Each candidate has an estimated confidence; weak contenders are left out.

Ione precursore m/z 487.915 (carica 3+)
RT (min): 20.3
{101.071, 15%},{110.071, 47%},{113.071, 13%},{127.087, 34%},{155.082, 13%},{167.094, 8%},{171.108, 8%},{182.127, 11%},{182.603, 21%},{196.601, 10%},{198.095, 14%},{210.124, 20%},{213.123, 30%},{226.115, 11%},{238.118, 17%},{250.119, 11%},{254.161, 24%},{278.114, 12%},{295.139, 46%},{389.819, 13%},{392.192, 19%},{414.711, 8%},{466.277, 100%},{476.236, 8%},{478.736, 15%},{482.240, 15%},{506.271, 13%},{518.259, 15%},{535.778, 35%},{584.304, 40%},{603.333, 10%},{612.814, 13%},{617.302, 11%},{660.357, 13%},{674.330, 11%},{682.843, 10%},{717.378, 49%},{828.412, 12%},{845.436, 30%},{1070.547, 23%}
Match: MGARTEVGPGPFSR
Assignment confidence: low, 60%
Not ruled out: anything else (low, 40%)
Neutral mass: 1460.723 Da
Explained peaks: 196.601 y3-NH3 2+, 392.192 y3-NH3, 478.736 b10 2+, 482.240 p-NH3 3+, 506.271 y4, 518.259 b11-H2O 2+, 660.357 y6, 717.378 y7

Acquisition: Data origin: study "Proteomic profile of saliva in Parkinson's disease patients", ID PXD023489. The sample was taken from Homo sapiens. Sample details: material: saliva. Cleaved with trypsin. What were the spectra measured on? Q Exactive.